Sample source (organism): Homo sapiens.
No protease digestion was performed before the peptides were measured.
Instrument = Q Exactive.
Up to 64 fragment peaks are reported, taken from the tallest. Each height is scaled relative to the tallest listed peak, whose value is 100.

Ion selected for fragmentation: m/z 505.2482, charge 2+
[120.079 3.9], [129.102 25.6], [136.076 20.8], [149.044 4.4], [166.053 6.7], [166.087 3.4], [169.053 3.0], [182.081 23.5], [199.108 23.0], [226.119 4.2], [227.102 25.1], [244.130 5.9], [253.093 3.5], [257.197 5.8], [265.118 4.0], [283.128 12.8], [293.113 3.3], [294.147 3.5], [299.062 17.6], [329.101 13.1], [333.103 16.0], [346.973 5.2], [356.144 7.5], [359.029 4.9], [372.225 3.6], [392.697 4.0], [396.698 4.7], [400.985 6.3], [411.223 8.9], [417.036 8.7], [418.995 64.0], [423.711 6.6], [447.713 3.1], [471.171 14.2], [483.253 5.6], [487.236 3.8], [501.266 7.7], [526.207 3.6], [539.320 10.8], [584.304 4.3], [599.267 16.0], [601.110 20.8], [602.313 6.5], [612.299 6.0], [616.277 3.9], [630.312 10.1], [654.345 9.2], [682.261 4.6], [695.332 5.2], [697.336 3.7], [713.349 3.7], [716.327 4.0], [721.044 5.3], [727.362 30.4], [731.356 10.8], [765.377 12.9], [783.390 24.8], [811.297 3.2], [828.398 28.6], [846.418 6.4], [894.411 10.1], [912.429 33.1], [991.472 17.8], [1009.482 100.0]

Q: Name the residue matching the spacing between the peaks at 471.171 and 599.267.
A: The distance between the peaks is 128.096, which fits the residue mass of lysine (K), 128.095.

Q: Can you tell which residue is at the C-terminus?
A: That is tyrosine (Y).

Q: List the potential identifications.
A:
- PEEDKKTY (99%)

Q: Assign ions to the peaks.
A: 182.081 y1, 283.128 y2, 411.223 y3, 539.320 y4, 654.345 y5, 783.390 y6, 912.429 y7, 227.102 b2, 356.144 b3, 471.171 b4, 599.267 b5, 727.362 b6, 265.118 y2-H2O, 765.377 y6-H2O, 894.411 y7-H2O, 447.713 y7-H2O++, 199.108 a2, 1009.482 precursor, 244.130 DK internal, 257.197 KK internal, 372.225 DKK internal, 501.266 EDKK internal, 136.076 imm(Y)

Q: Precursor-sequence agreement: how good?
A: Theoretical m/z 505.2455; mass error +5.4 ppm.